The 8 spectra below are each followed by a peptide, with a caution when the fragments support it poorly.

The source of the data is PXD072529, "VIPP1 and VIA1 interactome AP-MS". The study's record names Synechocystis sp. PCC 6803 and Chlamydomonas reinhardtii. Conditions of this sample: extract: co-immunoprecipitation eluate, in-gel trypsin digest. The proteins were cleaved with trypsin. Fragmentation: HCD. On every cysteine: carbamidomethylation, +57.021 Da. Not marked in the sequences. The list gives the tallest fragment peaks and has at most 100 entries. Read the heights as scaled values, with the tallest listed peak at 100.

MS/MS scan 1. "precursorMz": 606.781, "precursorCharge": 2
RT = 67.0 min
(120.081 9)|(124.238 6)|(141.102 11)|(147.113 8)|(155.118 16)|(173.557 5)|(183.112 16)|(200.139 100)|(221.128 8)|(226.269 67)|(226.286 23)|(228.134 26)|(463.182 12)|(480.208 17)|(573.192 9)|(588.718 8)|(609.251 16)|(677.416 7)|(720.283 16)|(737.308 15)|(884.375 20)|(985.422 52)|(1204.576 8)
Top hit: NITFQEW(+31.99)DK
P(correct): 0.90
Other possibilities: none
Fragment assignments:
ion	m/z
immonium F	120.081
y1	147.113
a2	200.139
b2	228.134
y3-NH3	463.182
y3	480.208
y4	609.251
y5-NH3	720.283
y5	737.308
y6	884.375
y7	985.422

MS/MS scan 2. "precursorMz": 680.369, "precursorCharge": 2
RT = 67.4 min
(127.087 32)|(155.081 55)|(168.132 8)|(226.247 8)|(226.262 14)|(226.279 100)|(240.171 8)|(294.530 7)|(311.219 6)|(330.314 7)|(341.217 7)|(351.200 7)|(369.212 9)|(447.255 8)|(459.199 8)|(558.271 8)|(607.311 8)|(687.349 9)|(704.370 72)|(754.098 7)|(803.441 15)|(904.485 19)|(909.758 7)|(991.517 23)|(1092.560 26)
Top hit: GPLTSTVPNGW(+3.99)VK
P(correct): 0.85
Other possibilities: another sequence or form (0.15)
Fragment assignments:
ion	m/z
a2	127.087
b2	155.081
a3	240.171
a4	341.217
b4-H2O	351.200
b4	369.212
internal PNGW(+3.99)	459.199
y5	607.311
y6-NH3	687.349
y6	704.370
y7	803.441
y8	904.485
y9	991.517
y10	1092.560

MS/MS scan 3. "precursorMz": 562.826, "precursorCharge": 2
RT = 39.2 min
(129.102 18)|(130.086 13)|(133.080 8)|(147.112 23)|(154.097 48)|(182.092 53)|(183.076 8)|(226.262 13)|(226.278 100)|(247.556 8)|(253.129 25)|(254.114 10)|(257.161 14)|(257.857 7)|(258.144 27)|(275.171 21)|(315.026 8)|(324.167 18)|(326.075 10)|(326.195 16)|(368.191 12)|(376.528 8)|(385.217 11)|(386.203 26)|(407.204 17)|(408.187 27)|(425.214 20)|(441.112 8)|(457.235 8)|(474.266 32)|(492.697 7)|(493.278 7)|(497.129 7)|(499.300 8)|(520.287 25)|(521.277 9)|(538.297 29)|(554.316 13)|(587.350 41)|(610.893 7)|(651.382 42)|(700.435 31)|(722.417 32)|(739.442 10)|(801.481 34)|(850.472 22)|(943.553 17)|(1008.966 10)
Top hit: no peptide assigned

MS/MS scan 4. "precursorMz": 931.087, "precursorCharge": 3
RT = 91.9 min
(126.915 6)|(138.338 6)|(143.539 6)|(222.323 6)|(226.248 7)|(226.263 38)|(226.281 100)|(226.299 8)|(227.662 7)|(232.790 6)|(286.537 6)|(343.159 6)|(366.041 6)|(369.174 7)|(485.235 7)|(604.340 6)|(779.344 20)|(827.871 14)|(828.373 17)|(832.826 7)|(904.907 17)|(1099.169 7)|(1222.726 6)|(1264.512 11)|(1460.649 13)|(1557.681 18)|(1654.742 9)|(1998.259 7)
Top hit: AEAAAAAGDAPSPGPPPVEYDEFESW(+3.99)R
P(correct): 0.35
Other possibilities: another sequence or form (0.65)
Fragment assignments:
ion	m/z
b4	343.159
b6	485.235
y12++	779.344
y13++	827.871
y13++ iso1	828.373
y15++	904.907
y9	1264.512
y12	1557.681
y13	1654.742

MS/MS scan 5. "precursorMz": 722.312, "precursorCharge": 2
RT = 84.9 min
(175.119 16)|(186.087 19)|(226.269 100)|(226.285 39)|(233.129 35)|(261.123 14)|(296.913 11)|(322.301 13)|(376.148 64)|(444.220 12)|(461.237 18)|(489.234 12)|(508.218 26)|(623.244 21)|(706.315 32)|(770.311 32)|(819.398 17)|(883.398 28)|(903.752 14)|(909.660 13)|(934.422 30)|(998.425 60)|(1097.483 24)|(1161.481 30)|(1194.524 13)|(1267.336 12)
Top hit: ANPYDIFDAM(+15.99)DR
P(correct): 0.99
Other possibilities: none
Fragment assignments:
ion	m/z
y1	175.119
b2	186.087
internal PYD	376.148
y4-CH4SO	444.220
internal PYDI	489.234
y4	508.218
y5	623.244
y6-CH4SO	706.315
y6	770.311
y7-CH4SO	819.398
y7	883.398
y8-CH4SO	934.422
y8	998.425
y9-CH4SO	1097.483
y9	1161.481

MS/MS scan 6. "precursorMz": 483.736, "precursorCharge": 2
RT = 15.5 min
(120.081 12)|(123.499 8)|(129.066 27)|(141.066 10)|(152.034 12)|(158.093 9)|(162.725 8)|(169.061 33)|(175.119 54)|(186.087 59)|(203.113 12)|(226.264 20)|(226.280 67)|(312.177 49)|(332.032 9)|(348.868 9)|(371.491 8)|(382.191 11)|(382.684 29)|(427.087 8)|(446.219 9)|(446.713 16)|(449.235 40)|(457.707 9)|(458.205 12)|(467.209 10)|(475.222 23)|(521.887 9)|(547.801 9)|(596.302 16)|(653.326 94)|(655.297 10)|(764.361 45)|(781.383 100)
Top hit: GQQGFHHR
P(correct): 0.99
Other possibilities: none
Fragment assignments:
ion	m/z
immonium F	120.081
a2	158.093
b2-NH3	169.061
y1	175.119
b2	186.087
y2	312.177
y6-NH3++	382.684
y7-NH3++	446.713
y3	449.235
precursor-NH3++	475.222
y4	596.302
y5	653.326
b6	655.297
y6-NH3	764.361
y6	781.383

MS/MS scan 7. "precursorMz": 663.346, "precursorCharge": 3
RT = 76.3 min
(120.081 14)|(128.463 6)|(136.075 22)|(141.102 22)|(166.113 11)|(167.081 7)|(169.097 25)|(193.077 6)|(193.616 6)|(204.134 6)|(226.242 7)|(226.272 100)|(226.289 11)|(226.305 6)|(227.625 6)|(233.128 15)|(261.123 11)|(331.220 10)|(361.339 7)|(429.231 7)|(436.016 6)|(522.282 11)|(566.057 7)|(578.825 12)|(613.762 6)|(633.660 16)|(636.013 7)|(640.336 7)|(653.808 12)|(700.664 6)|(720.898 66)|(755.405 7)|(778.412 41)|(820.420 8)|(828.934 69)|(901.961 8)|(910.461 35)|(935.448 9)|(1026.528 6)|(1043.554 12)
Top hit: APYTN(+0.98)GLNLPAIGSATDRR
P(correct): 0.90
Other possibilities: none
Fragment assignments:
ion	m/z
immonium Y	136.075
a2	141.102
y2++	166.113
b2	169.097
internal PY-CO	233.128
internal PY	261.123
y2	331.220
y8-H2O++	429.231
y10++	522.282
y11++	578.825
y14++	720.898
y15++	778.412
y16-NH3++	820.420
y16++	828.934
y17-NH3++	901.961
y17++	910.461
y10-NH3	1026.528
y10	1043.554

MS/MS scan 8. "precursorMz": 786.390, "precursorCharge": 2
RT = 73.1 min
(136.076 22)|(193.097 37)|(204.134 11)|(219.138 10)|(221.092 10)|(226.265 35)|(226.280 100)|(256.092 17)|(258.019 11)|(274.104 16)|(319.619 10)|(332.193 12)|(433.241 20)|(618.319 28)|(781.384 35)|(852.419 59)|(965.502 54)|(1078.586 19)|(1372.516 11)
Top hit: GYN(+0.98)GTILAYGQTGAGK
P(correct): 0.90
Other possibilities: none
Fragment assignments:
ion	m/z
immonium Y	136.076
a2	193.097
y2	204.134
b2	221.092
internal N(+0.98)GT-H2O	256.092
internal N(+0.98)GT	274.104
y4	332.193
y5	433.241
y7	618.319
y8	781.384
y9	852.419
y10	965.502
y11	1078.586